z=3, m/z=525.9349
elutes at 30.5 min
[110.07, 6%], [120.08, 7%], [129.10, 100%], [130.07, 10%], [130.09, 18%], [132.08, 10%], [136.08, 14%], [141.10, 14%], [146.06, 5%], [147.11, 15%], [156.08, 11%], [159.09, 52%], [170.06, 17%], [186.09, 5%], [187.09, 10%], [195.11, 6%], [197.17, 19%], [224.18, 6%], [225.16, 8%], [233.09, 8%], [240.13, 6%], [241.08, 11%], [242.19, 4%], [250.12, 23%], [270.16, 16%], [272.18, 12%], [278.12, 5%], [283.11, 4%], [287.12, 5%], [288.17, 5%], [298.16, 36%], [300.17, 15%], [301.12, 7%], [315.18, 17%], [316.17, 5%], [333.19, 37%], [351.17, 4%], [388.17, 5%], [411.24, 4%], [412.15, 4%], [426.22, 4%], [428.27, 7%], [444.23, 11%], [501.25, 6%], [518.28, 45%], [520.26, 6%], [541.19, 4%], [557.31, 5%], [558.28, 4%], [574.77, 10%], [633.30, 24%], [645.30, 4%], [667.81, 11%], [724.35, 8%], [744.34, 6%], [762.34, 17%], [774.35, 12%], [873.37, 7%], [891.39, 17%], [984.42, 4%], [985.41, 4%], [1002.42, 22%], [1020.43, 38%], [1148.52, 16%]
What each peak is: 147.11 y1 +K, 333.19 y2 +W, 518.28 y4 +GQ, 633.30 y5 +D, 762.34 y6 +E, 891.39 y7 +E, 1020.43 y8 +E, 1148.52 y9 +K, 574.77 y9(2+), 667.81 y10(2+) +W, 724.35 y11(2+) +L, 242.19 b2 +KL, 428.27 b3 +W, 558.28 b9(2+), 129.10 y1-H2O, 130.09 y1-NH3, 315.18 y2-H2O, 316.17 y2-NH3, 444.23 y3-NH3, 501.25 y4-NH3, 744.34 y6-H2O, 873.37 y7-H2O, 1002.42 y8-H2O, 224.18 b2-H2O, 225.16 b2-NH3, 411.24 b3-NH3, 520.26 prec-NH3(3+), 186.09 int. GQ, 272.18 int. LW-CO, 300.17 int. LW, 301.12 int. DGQ, 557.31 int. LWKE, 159.09 imm(W)
Proposed sequence: KLWKEEEDGQWK (confidence 99%)
Modifications: none; Monoisotopic mass: 1574.7729 Da; Share of listed intensity explained: 66%; Bonds covered: 11 of 11; From protein: Protein SEC13 homolog (SEC13, P55735); Position in protein: 192-203; Taxon: Homo sapiens; Stretches of unproven order: none

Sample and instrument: Sample organism: Homo sapiens. Fragmentation type: HCD.